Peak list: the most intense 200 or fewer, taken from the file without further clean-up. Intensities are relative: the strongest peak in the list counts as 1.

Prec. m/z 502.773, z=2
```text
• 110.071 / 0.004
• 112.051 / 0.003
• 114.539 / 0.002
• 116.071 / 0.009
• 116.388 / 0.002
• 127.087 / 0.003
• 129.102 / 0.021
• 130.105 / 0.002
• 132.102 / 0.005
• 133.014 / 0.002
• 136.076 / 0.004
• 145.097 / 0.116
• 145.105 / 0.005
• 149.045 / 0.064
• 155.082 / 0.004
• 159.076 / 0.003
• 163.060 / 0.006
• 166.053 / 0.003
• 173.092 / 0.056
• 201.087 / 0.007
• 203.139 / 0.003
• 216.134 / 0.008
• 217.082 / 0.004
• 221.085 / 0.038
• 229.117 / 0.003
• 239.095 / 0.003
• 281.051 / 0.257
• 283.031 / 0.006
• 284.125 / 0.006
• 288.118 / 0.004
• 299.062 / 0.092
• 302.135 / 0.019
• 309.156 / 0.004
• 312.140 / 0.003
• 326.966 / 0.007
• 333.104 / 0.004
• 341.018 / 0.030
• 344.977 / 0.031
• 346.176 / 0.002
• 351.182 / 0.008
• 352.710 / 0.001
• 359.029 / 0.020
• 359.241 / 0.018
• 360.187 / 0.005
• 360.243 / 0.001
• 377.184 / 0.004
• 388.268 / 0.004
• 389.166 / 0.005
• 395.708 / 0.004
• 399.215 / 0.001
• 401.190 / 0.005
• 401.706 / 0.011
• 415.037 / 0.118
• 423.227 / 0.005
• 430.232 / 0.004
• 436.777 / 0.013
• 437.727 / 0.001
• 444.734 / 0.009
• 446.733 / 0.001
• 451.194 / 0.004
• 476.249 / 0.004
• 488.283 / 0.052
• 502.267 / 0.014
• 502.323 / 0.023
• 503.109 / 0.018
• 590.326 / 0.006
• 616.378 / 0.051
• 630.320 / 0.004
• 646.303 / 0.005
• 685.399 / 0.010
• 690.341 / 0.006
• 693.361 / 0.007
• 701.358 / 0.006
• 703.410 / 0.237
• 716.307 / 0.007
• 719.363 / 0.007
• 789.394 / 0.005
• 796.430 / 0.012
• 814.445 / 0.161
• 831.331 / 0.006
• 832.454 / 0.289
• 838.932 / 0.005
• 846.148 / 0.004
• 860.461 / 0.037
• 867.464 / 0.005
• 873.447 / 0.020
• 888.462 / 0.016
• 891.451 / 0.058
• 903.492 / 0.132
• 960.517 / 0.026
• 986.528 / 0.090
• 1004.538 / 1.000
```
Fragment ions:
  132.10 y1
  145.10 a2
  155.08 b2-H2O
  173.09 b2
  203.14 y2
  284.13 b3-H2O
  288.12 int AES
  302.14 b3
  359.24 y3
  360.24 y3+i
  389.17 b4
  401.71 b7²⁺
  488.28 y4
  616.38 y5
  646.30 b6
  685.40 y6-H2O
  703.41 y6
  814.45 y7-H2O
  832.45 y7
  873.45 b8
  903.49 y8
  1004.54 precursor
Proposed sequence: TAESKERAL - 99%
Modifications: none; Chemical formula: C41H73N13O16; Backbone bonds with an ion: 8 of 8; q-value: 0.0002; Protein: Transforming acidic coiled-coil-containing protein 3 (TACC3, Q9Y6A5); Residues: 483-491; Species: Homo sapiens; Neutral mass: 1003.531 Da

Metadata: Biological source: Homo sapiens. Recorded for this sample: material: primary tumor tissue (large intestine); clinical group: colorectal adenocarcinoma; extract: HLA class I peptides (W6/32 immunoprecipitation). Take into account that no protease digestion was applied to these peptides. Instrument used: Orbitrap Ascend.